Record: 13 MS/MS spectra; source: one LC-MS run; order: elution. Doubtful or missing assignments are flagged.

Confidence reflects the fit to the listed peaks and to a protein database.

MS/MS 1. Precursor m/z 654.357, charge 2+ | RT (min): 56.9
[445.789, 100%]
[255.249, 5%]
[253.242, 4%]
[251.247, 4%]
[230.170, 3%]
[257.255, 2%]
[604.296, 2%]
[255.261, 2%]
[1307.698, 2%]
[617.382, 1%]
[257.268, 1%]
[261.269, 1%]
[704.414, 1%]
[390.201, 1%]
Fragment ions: 617.38: y(4)+ | 704.41: y(5)+ | 390.20: b(1)+ | 604.30: b(3)+ | 1307.70: precursor+ | 230.17: cleaved tag
Peptide: [+229.1629]-C[+57.0215]VDSPGSK[+229.1629] - 0.90
Chemical formula: C49[13C]8H96N12[15N]2O18S | Organism: Cyprinodon variegatus

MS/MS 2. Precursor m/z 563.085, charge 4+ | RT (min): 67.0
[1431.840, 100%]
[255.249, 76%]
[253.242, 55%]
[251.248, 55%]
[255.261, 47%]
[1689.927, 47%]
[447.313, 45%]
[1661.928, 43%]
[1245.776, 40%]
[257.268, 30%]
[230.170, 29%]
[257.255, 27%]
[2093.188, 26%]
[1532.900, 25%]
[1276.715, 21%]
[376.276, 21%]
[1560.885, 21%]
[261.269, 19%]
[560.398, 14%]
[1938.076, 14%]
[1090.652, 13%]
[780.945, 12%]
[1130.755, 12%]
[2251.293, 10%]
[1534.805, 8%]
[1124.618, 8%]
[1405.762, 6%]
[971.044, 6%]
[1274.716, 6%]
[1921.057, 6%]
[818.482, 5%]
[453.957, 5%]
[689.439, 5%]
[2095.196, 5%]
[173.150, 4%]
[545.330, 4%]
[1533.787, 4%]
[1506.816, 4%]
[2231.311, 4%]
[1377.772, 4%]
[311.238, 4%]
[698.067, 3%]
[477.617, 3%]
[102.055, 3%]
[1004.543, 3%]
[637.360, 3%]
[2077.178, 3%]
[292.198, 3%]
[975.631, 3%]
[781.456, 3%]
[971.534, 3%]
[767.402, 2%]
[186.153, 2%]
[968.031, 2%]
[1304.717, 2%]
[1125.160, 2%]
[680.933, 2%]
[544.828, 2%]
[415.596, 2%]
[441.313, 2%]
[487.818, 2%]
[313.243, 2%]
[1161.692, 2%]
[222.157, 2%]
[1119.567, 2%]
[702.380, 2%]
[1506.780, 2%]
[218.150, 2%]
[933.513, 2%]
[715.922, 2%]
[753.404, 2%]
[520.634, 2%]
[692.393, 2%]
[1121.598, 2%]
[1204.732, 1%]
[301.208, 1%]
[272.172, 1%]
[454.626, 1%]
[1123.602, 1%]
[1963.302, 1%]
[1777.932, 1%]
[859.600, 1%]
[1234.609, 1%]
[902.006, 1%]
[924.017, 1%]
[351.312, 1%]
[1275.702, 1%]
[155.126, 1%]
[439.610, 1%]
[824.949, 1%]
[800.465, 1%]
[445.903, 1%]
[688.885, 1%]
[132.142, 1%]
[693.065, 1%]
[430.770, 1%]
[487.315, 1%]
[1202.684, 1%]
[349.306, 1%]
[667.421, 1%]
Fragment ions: 376.28: y(1)+ | 447.31: y(2)+ | 560.40: y(3)+ | 689.44: y(4)+ | 818.48: y(5)+ | 933.51: y(6)+ | 1004.54: y(7)+ | 1119.57: y(8)+ | 1234.61: y(9)+ | 301.21: b(1)+ | 1130.76: b(4)+ | 1245.78: b(5)+ | 439.61: b(6)+++ | 1431.84: b(7)+ | 1560.89: b(8)+ | 780.95: b(8)++ | 1689.93: b(9)+ | 902.01: b(10)++ | 800.47: y(5)-H2O+ | 1661.93: a(9)+ | 1125.16: precursor++ | 102.06: immonium E | 230.17: cleaved tag
Peptide: [+229.1629]-AK[+229.1629]K[+229.1629]DDADEEIAK[+229.1629] - 0.99
Chemical formula: C87[13C]16H173N19[15N]4O31

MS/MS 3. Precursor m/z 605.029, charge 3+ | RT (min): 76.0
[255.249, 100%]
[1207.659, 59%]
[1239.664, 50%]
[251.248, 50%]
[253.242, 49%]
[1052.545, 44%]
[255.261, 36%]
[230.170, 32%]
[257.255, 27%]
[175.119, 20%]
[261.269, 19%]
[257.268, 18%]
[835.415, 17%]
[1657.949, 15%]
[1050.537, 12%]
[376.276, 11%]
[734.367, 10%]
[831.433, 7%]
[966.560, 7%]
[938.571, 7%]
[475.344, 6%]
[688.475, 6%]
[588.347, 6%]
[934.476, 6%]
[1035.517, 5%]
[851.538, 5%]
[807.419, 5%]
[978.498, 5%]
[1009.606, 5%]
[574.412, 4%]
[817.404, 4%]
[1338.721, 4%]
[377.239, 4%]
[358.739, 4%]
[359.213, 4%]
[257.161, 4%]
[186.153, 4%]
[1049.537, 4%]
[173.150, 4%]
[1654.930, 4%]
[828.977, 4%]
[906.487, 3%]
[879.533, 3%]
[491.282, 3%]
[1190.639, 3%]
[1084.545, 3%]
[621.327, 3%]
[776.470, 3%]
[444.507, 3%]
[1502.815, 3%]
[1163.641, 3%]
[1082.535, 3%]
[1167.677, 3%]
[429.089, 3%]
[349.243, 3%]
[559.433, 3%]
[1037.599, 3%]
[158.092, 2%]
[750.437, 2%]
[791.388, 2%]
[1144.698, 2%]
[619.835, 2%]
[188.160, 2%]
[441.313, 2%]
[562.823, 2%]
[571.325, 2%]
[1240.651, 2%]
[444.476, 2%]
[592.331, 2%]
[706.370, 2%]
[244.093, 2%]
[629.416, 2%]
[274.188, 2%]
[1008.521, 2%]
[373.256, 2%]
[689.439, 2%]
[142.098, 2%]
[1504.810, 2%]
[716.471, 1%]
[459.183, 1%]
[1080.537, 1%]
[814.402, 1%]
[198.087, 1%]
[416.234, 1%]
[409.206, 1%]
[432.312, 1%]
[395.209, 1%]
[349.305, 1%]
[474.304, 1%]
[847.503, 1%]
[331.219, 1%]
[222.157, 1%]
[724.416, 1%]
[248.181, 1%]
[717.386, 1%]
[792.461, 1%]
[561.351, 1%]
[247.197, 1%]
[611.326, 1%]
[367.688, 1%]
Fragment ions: 376.28: y(1)+ | 475.34: y(2)+ | 574.41: y(3)+ | 689.44: y(4)+ | 776.47: y(5)+ | 847.50: y(6)+ | 716.47: b(2)+ | 358.74: b(2)++ | 879.53: b(3)+ | 966.56: b(4)+ | 1037.60: b(5)+ | 562.82: b(6)++ | 1239.66: b(7)+ | 1338.72: b(8)+ | 611.33: b(7)-H2O++ | 559.43: a(1)+ | 688.48: a(2)+ | 851.54: a(3)+ | 938.57: a(4)+ | 1009.61: a(5)+ | 230.17: cleaved tag
Peptide: [+229.1629]-K[+229.1629]EYSASDVVK[+229.1629] - 0.90
Chemical formula: C73[13C]12H140N15[15N]3O24 | Organism: Cyprinodon variegatus
Looks chimeric with: [+229.1629]-FNENTVVR (2+), giving 175.12: y(1)+ | 274.19: y(2)+ | 373.26: y(3)+ | 474.30: y(4)+ | 491.28: b(2)+ | 588.35: y(5)+ | 717.39: y(6)+ | 734.37: b(4)+ | 831.43: y(7)+ | 835.42: b(5)+ | 934.48: b(6)+

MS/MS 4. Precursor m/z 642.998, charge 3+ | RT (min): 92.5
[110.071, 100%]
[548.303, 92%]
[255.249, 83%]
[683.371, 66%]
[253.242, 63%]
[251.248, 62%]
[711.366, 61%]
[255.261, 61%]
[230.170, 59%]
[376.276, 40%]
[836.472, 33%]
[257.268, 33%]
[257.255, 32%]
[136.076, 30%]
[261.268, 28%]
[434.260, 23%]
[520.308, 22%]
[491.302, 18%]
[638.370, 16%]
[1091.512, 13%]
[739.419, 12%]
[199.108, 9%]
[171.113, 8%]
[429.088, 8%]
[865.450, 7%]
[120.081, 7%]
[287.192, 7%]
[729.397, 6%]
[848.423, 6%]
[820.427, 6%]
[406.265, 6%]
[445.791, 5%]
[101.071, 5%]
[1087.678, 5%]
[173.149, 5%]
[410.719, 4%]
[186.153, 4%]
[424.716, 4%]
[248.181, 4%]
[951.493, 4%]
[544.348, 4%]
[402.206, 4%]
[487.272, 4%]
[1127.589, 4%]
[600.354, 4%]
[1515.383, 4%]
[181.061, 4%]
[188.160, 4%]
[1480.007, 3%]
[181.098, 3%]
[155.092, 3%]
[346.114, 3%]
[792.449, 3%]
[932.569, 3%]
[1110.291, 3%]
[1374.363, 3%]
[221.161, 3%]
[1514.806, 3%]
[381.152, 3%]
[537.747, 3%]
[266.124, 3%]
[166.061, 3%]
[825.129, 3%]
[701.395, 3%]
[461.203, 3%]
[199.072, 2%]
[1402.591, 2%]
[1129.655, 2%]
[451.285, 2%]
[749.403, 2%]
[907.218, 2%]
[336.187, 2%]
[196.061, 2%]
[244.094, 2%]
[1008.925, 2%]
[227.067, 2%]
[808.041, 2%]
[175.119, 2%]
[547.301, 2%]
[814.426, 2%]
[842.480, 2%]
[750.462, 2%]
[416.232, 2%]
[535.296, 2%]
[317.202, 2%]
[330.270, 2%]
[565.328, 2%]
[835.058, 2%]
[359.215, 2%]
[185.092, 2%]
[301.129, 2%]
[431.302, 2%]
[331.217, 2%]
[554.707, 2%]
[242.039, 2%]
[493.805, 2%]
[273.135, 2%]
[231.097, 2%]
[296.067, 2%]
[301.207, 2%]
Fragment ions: 376.28: y(1)+ | 491.30: y(2)+ | 638.37: y(3)+ | 739.42: y(4)+ | 836.47: y(5)+ | 951.49: y(6)+ | 287.19: b(1)+ | 434.26: b(2)+ | 548.30: b(3)+ | 711.37: b(4)+ | 848.42: b(5)+ | 424.72: b(5)++ | 1091.51: b(7)+ | 537.75: b(7)-NH3++ | 406.27: a(2)+ | 520.31: a(3)+ | 683.37: a(4)+ | 820.43: a(5)+ | 171.11: internal-PT-CO | 181.10: internal-PT-H2O | 199.11: internal-PT | 244.09: internal-QD | 266.12: internal-HQ | 273.14: internal-YH-CO | 301.13: internal-YH | 381.15: internal-HQD | 461.20: internal-DPTF | 101.07: immonium Q | 110.07: immonium H | 120.08: immonium F | 136.08: immonium Y | 230.17: cleaved tag
Peptide: [+229.1629]-GFNYHQDPTFDK[+229.1629] - 0.99
Chemical formula: C83[13C]8H129N19[15N]2O25

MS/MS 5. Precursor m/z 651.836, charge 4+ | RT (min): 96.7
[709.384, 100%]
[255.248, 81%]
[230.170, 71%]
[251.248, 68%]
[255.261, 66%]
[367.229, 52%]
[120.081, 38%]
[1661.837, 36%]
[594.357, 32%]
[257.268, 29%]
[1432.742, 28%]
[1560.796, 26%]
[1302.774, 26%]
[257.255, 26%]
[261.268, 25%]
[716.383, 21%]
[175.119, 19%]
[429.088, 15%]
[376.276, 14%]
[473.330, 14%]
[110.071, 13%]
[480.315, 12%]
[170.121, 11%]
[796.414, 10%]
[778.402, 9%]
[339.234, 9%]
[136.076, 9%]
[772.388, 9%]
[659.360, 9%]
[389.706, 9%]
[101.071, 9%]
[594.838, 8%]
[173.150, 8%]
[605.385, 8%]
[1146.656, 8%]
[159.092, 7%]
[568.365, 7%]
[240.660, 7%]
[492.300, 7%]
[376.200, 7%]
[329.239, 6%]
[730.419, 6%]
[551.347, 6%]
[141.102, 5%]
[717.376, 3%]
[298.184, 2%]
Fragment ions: 175.12: y(1)+ | 716.38: y(5)+ | 594.84: y(7)++ | 659.36: y(8)++ | 1432.74: y(9)+ | 1560.80: y(10)+ | 1661.84: y(11)+ | 367.23: b(1)+ | 480.32: b(2)+ | 240.66: b(2)++ | 594.36: b(3)+ | 709.38: b(4)+ | 796.41: b(5)+ | 772.39: y(10)-NH3++ | 778.40: b(5)-H2O+ | 389.71: b(5)-H2O++ | 339.23: a(1)+ | 101.07: immonium Q | 110.07: immonium H | 120.08: immonium F | 159.09: immonium W | 230.17: cleaved tag
Peptide: [+229.1629]-HLNDSFTQDEK[+229.1629]DWQQVR - 0.99
Chemical formula: C108[13C]8H176N30[15N]2O36 | Organism: Cyprinodon variegatus

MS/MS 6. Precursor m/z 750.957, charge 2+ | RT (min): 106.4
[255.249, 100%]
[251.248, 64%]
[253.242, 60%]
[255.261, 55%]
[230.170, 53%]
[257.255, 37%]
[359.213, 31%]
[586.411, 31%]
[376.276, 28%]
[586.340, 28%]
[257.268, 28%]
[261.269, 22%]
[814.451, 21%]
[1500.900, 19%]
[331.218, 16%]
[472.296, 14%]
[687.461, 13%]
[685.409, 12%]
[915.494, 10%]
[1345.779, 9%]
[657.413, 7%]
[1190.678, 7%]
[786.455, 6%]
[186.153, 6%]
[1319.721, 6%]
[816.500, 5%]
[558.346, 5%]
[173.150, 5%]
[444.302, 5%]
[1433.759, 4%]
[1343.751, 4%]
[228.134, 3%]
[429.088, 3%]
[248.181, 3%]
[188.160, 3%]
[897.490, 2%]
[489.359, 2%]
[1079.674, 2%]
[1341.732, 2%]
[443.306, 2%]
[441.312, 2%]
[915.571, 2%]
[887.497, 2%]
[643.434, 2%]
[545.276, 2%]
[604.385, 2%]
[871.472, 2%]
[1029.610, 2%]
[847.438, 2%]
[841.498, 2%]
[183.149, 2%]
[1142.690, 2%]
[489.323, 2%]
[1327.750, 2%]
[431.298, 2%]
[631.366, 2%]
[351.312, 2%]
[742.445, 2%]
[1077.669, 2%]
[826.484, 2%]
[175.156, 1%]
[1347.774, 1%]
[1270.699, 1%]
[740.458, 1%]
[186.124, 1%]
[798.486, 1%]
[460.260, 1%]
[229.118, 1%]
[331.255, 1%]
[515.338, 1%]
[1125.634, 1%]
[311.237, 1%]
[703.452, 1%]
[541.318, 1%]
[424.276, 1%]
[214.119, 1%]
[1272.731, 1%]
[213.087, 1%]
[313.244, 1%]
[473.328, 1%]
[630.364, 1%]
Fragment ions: 376.28: y(1)+ | 489.36: y(2)+ | 586.41: y(3)+ | 687.46: y(4)+ | 816.50: y(5)+ | 915.57: y(6)+ | 1029.61: y(7)+ | 1142.69: y(8)+ | 359.21: b(1)+ | 472.30: b(2)+ | 586.34: b(3)+ | 685.41: b(4)+ | 814.45: b(5)+ | 915.49: b(6)+ | 1125.63: b(8)+ | 798.49: y(5)-H2O+ | 897.49: b(6)-H2O+ | 331.22: a(1)+ | 444.30: a(2)+ | 558.35: a(3)+ | 657.41: a(4)+ | 786.46: a(5)+ | 887.50: a(6)+ | 742.45: precursor-NH3++ | 1500.90: precursor+ | 230.17: cleaved tag
Peptide: [+229.1629]-ELNVETPIK[+229.1629] - 0.99
Chemical formula: C62[13C]8H119N13[15N]2O20
Looks chimeric with: [+229.1629]-K[+229.1629]PYVEDENLVEVK[+229.1629] (3+), giving 604.39: y(3)+ | 703.45: y(4)+ | 1190.68: b(6)+ | 1319.72: b(7)+ | 1433.76: b(8)+

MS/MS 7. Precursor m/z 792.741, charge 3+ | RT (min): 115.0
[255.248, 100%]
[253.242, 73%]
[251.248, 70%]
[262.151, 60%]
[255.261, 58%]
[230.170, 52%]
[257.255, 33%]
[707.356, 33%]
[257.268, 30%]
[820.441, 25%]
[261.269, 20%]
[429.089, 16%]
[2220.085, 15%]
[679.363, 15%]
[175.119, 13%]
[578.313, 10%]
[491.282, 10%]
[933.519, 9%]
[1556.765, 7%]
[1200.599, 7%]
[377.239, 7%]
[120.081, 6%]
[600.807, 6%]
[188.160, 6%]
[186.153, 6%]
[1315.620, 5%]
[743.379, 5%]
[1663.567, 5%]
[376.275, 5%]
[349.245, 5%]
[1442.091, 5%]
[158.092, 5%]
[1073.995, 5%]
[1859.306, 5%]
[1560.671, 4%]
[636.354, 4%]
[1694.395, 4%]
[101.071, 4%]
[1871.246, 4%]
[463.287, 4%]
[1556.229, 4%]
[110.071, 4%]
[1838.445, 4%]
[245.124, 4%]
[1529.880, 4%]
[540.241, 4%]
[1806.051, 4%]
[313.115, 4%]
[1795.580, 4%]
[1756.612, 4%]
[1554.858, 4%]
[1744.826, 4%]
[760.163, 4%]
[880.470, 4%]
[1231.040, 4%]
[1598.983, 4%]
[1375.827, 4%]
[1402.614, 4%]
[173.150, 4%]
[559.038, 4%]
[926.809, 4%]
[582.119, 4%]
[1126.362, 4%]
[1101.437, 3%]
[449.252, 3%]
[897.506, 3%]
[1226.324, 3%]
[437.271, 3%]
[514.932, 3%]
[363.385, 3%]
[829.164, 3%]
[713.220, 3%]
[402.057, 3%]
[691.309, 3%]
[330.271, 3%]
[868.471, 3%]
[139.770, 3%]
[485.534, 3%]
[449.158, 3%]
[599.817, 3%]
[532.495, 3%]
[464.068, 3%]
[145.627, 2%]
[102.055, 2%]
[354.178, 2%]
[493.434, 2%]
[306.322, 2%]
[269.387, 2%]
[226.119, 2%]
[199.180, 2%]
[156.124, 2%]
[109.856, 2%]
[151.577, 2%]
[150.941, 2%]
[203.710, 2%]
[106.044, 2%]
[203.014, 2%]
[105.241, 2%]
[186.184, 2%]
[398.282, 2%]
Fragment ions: 175.12: y(1)+ | 262.15: y(2)+ | 540.24: y(4)+ | 897.51: y(5)+ | 449.25: y(5)++ | 1200.60: y(8)+ | 600.81: y(8)++ | 1556.77: y(11)+ | 377.24: b(1)+ | 491.28: b(2)+ | 578.31: b(3)+ | 707.36: b(4)+ | 820.44: b(5)+ | 933.52: b(6)+ | 158.09: y(1)-NH3+ | 245.12: y(2)-NH3+ | 880.47: y(5)-NH3+ | 349.25: a(1)+ | 463.29: a(2)+ | 679.36: a(4)+ | 636.35: internal-DK[+229.1629]Y | 101.07: immonium Q | 102.06: immonium E | 120.08: immonium F | 230.17: cleaved tag
Peptide: [+229.1629]-FNSELLQDSTDK[+229.1629]YDSR - 0.99
Chemical formula: C97[13C]8H164N24[15N]2O36

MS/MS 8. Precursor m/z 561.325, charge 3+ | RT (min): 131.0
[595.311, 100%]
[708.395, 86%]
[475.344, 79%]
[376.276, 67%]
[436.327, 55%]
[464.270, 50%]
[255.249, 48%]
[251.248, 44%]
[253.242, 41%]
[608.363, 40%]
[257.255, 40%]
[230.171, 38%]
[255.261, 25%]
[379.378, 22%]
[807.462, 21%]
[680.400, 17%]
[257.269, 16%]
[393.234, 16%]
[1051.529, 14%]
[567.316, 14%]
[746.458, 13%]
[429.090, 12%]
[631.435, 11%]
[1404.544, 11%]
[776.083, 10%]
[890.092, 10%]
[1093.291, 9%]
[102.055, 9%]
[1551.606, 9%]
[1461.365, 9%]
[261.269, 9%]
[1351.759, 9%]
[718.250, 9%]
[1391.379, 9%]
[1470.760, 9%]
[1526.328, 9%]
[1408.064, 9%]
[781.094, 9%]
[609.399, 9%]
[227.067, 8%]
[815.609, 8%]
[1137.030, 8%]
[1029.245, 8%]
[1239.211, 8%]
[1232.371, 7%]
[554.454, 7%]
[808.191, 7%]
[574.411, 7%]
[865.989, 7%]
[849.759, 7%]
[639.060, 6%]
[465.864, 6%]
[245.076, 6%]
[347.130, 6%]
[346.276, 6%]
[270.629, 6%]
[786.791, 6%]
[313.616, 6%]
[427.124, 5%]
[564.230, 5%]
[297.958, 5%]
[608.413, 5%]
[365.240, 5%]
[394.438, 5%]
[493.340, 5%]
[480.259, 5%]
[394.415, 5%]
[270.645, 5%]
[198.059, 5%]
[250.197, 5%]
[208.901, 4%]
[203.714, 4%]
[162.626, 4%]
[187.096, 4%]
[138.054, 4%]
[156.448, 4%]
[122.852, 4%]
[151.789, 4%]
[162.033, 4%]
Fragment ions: 376.28: y(1)+ | 475.34: y(2)+ | 574.41: y(3)+ | 631.44: y(4)+ | 746.46: y(5)+ | 393.23: b(1)+ | 464.27: b(2)+ | 595.31: b(3)+ | 708.40: b(4)+ | 807.46: b(5)+ | 1051.53: b(7)+ | 365.24: a(1)+ | 567.32: a(3)+ | 680.40: a(4)+ | 102.06: immonium E | 230.17: cleaved tag
Peptide: [+229.1629]-YAMLVEDGVVK[+229.1629] - 0.99
Chemical formula: C71[13C]8H130N14[15N]2O21S | Organism: Cyprinodon variegatus

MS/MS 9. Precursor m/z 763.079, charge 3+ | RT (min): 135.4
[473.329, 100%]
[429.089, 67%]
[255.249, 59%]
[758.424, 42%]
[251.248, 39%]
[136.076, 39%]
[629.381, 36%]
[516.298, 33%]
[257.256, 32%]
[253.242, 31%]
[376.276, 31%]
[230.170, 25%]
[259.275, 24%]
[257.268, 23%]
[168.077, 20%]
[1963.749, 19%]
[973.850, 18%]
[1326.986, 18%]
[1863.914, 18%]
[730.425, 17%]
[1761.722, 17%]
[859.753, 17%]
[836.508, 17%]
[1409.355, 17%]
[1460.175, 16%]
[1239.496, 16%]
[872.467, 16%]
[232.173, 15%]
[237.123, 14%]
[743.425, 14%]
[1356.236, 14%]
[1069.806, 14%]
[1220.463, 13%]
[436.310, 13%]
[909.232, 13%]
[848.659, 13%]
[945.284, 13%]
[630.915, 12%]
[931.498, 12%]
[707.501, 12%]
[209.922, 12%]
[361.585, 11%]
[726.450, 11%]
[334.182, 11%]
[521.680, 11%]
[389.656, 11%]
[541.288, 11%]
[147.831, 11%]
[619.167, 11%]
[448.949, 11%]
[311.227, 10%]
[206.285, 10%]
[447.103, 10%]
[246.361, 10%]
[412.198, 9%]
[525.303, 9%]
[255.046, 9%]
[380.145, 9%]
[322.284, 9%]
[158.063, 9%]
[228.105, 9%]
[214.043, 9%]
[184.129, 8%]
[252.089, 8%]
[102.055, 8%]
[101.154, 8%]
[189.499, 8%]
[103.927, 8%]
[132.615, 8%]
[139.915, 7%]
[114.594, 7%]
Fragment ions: 376.28: y(1)+ | 473.33: y(2)+ | 836.51: y(5)+ | 516.30: b(3)+ | 629.38: b(4)+ | 758.42: b(5)+ | 872.47: b(6)+ | 730.43: a(5)+ | 380.15: internal-TYD | 102.06: immonium E | 136.08: immonium Y | 230.17: cleaved tag
Peptide: [+229.1629]-ATNLENSTYDLYSIPK[+229.1629] - 0.90
Chemical formula: C97[13C]8H165N21[15N]2O33 | Organism: Cyprinodon variegatus

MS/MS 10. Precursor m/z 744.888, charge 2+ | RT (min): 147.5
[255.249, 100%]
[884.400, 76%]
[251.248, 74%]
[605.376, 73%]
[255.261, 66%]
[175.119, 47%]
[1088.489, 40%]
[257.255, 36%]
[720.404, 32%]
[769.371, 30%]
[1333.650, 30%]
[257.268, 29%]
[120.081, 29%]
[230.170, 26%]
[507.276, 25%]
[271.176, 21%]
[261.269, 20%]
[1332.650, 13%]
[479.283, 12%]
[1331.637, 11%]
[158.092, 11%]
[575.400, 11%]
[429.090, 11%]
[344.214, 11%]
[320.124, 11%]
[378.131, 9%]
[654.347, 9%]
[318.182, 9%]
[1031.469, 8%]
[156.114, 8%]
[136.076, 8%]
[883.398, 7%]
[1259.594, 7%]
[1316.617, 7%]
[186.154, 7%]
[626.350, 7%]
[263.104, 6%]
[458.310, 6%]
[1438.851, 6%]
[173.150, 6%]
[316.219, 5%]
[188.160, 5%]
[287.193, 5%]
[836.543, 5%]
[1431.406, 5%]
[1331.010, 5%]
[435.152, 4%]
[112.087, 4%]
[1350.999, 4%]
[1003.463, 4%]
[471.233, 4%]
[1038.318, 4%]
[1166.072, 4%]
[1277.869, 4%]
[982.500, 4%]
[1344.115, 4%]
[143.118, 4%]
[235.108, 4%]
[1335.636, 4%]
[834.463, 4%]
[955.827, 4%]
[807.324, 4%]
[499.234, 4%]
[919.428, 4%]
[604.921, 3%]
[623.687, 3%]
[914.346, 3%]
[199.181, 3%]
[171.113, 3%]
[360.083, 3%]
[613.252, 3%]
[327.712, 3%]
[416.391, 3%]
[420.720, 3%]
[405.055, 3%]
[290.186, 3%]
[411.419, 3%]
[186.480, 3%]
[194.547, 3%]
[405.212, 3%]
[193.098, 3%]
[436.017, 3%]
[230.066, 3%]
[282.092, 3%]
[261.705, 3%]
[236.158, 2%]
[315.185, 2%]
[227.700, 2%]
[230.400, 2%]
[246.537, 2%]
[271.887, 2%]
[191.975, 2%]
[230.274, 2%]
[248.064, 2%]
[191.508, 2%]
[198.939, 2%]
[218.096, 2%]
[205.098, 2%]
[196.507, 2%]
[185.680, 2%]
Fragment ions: 175.12: y(1)+ | 458.31: y(4)+ | 605.38: y(5)+ | 720.40: y(6)+ | 982.50: y(8)+ | 287.19: b(1)+ | 344.21: b(2)+ | 507.28: b(3)+ | 654.35: b(4)+ | 769.37: b(5)+ | 884.40: b(6)+ | 1031.47: b(7)+ | 1088.49: b(8)+ | 158.09: y(1)-NH3+ | 271.18: y(2)-NH3+ | 316.22: a(2)+ | 479.28: a(3)+ | 626.35: a(4)+ | 318.18: internal-FGI | 320.12: internal-DFG | 378.13: internal-FDD | 435.15: internal-DDFG | 112.09: immonium R-NH3 | 120.08: immonium F | 136.08: immonium Y | 230.17: cleaved tag
Peptide: [+229.1629]-GGYFDDFGIIR - 0.99
Chemical formula: C67[13C]4H102N15[15N]O19 | Organism: Cyprinodon variegatus

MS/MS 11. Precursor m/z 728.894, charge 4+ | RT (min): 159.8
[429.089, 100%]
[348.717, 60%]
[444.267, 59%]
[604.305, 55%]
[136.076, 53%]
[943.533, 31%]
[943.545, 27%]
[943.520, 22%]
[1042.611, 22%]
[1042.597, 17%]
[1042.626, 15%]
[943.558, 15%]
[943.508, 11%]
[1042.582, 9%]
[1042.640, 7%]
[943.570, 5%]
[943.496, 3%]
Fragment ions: 604.31: y(6)+ | 943.55: b(8)+ | 1042.61: b(9)+
Peptide: [+229.1629]-LVQSGASAVIVDLPSSDGQALAGSLGDR - 0.60

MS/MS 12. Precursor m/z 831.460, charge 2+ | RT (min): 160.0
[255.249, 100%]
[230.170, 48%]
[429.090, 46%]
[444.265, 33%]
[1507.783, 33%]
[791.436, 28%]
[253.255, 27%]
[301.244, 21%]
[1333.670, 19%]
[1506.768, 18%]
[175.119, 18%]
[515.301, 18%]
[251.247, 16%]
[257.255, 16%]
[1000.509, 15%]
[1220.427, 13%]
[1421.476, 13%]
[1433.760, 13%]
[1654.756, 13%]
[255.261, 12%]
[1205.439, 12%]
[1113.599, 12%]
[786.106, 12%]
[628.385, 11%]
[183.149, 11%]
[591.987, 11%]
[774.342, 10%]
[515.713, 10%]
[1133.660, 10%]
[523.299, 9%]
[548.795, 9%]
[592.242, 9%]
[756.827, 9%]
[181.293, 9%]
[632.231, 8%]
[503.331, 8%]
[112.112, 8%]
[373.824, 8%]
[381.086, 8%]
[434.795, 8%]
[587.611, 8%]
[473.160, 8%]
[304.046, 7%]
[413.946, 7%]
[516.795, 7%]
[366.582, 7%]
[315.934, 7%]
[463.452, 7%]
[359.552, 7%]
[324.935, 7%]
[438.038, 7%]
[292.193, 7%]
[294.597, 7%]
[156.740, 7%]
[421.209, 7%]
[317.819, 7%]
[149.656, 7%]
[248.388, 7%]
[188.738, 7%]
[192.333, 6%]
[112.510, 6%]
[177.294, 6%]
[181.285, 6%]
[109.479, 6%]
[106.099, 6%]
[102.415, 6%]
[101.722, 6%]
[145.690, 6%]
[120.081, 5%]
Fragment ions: 175.12: y(1)+ | 791.44: y(6)+ | 1333.67: y(11)+ | 444.27: b(2)+ | 515.30: b(3)+ | 628.39: b(4)+ | 1000.51: b(7)+ | 1113.60: b(8)+ | 301.24: a(1)+ | 120.08: immonium F | 230.17: cleaved tag
Peptide: [+229.1629]-VDALQDEINFLR - 0.99
Chemical formula: C71[13C]4H121N18[15N]O23

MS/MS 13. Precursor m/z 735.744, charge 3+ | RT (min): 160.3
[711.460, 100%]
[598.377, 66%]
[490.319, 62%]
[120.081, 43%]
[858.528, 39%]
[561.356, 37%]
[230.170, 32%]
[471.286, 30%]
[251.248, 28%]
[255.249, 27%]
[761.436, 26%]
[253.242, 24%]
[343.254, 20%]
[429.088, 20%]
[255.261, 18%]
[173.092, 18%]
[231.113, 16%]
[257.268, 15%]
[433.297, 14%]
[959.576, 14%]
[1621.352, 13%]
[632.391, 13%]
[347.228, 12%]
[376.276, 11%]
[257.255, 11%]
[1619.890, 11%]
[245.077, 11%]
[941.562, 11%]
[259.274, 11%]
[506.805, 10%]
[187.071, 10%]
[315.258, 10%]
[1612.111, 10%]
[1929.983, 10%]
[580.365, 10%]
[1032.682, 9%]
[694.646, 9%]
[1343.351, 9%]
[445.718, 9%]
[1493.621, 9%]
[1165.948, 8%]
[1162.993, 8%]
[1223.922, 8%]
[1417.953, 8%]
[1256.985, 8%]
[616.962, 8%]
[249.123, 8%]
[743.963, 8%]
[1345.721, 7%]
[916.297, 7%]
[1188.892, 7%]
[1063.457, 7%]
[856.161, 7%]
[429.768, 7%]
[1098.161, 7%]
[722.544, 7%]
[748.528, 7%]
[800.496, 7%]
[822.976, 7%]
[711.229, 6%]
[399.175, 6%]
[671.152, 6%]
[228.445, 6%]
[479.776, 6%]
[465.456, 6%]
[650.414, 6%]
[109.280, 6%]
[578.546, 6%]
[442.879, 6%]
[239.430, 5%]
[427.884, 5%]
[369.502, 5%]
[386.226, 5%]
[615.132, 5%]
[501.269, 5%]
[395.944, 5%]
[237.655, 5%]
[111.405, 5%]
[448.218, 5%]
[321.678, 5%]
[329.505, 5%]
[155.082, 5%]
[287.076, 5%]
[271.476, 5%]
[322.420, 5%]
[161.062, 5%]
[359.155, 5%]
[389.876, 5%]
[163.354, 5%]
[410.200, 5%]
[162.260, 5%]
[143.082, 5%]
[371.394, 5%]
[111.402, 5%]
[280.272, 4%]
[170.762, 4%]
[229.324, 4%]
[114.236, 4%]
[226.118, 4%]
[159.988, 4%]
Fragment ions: 376.28: y(1)+ | 433.30: y(2)+ | 490.32: y(3)+ | 561.36: y(4)+ | 632.39: y(5)+ | 761.44: y(6)+ | 343.25: b(1)+ | 598.38: b(4)+ | 711.46: b(5)+ | 858.53: b(6)+ | 959.58: b(7)+ | 1345.72: b(11)+ | 580.37: b(4)-H2O+ | 941.56: b(7)-H2O+ | 315.26: a(1)+ | 359.16: internal-TAAD | 120.08: immonium F | 230.17: cleaved tag
Peptide: [+229.1629]-LPGTIFTAADEVEAAGGK[+229.1629] - 0.99
Chemical formula: C93[13C]8H163N21[15N]2O31

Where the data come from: Biological source: Cyprinodon variegatus. The sample: run type: fraction series; material: liver; sex: male; TMT mix: 5 ethinyl estradiol 100 ng/L pools and 5 solvent control (DMSO) pools; time: 7 days exposure. The proteins were cleaved with trypsin. The instrument in this experiment was LTQ Orbitrap Elite.